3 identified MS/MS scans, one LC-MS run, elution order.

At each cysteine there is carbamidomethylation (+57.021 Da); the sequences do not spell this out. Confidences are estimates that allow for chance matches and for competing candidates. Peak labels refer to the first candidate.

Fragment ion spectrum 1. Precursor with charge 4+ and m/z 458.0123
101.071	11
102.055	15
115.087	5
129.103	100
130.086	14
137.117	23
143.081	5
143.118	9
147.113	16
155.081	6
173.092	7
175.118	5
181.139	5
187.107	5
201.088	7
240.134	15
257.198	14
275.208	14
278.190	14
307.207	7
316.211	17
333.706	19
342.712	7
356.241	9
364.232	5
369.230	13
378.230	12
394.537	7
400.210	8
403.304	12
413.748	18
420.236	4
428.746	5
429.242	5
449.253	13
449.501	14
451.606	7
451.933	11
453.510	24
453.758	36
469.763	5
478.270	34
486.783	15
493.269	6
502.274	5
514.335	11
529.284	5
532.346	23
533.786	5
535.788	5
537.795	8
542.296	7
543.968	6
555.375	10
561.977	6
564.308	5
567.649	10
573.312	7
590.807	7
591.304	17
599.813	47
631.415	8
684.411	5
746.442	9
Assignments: {"Q immonium": 101.071, "E immonium": 102.055, "int. AA-28": 115.087, "y1-18": 129.103, "y1-17": 130.086, "int. AA": 143.081, "y1": 147.113, "int. EA-28": 173.092, "int. EA": 201.088, "y2-18": 257.198, "y2": 275.208, "b5^2+": 278.190, "y5-18^2+": 307.207, "y5^2+": 316.211, "b6-18^2+": 333.706, "b6^2+": 342.712, "b3": 356.241, "b7^2+": 378.230, "b11^3+": 400.210, "y3": 403.304, "b8^2+": 413.748, "y7-18^2+": 428.746, "y7-17^2+": 429.242, "precursor-18^4+": 453.510, "precursor-17^4+": 453.758, "b9^2+": 478.270, "y8-18^2+": 493.269, "y8^2+": 502.274, "y4-18": 514.335, "y9-17^2+": 529.284, "y4": 532.346, "b10-17^2+": 533.786, "y9^2+": 537.795, "b10^2+": 542.296, "y14^3+": 543.968, "b5": 555.375, "y10-18^2+": 564.308, "y10^2+": 573.312, "b11-18^2+": 590.807, "b11-17^2+": 591.304, "b11^2+": 599.813, "y5": 631.415, "b6": 684.411, "y6": 746.442}
Peptide matches:
1) AKRAKEAAEQDVEKKK, very strong
Modified residues: none
Calculated mass: 1828.0167 Da
Mass error: +1.9 ppm
Explained intensity: 77%
Order not fixed by the main ion series: A1-K2, A4-K5

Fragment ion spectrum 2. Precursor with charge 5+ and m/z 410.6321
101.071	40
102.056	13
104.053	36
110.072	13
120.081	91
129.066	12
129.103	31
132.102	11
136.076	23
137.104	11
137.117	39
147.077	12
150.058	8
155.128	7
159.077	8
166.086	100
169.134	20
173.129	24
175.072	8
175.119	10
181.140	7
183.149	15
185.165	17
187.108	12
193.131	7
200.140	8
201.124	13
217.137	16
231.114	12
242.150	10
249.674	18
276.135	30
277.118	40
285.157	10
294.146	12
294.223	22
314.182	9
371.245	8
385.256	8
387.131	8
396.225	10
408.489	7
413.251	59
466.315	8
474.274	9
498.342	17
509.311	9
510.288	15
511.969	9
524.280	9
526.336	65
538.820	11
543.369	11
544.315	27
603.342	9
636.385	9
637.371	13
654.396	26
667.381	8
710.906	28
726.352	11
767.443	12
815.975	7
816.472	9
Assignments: {"Q immonium": 101.071, "E immonium": 102.056, "M immonium": 104.053, "Y immonium": 136.076, "y1": 175.119, "a2": 217.137, "y11^3+": 474.274, "y12^3+": 511.969, "y8^2+": 538.820, "y13^3+": 544.315, "y9^2+": 603.342, "y11^2+": 710.906, "y12^2+": 767.443, "y13^2+": 815.975, "y13^2+ isotope": 816.472}
Peptide matches:
1) IMSSPLSKELRQKYNVR, strong
Modified residues: none
Calculated mass: 2048.1201 Da
Mass error: +2.0 ppm
Explained intensity: 22%
Order not fixed by the main ion series: I1-S4, S7-K8, L10-V16

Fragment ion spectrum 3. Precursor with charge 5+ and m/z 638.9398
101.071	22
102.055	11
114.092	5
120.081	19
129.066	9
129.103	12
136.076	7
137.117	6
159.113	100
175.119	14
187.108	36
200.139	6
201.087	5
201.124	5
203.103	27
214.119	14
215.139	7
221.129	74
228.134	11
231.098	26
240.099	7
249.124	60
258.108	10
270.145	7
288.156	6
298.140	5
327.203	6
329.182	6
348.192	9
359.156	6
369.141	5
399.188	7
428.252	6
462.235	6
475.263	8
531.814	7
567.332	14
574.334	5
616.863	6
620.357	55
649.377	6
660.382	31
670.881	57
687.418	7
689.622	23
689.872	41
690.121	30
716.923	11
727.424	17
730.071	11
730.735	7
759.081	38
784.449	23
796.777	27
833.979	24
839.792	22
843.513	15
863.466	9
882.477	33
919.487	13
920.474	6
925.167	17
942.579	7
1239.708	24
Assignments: {"Q immonium": 101.071, "E immonium": 102.055, "Y immonium": 136.076, "a2": 159.113, "y1": 175.119, "b2": 187.108, "int. VGA": 228.134, "int. GAE-18": 240.099, "int. GAE": 258.108, "b3-18": 270.145, "b3": 288.156, "int. VVGA": 327.203, "int. TEQ": 359.156, "b4-18": 399.188, "int. NLLS": 428.252, "y9^2+": 531.814, "y10^2+": 567.332, "y11^2+": 616.863, "y12^2+": 660.382, "y13^2+": 716.923, "y19^3+": 730.071, "y20^3+": 759.081, "y21^3+": 796.777, "y22^3+": 839.792, "y23^3+": 863.466, "y24^3+": 882.477, "y25^3+": 925.167}
Peptide matches:
1) SVTEQGAELSNEERNLLSVAYKNVVGARR at M+1, strong
Modified residues: none
Calculated mass: 3188.6538 Da
Explained intensity: 42%
Order not fixed by the main ion series: S1-V2, N11-L16, Y21-R28

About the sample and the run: The sample was taken from Homo sapiens. Sample conditions: material: cell lysate; method: SILAC, Q Exactive; silac pair: MCF-10A vs MCF-7. Digestion protease: trypsin. Frag. method: HCD.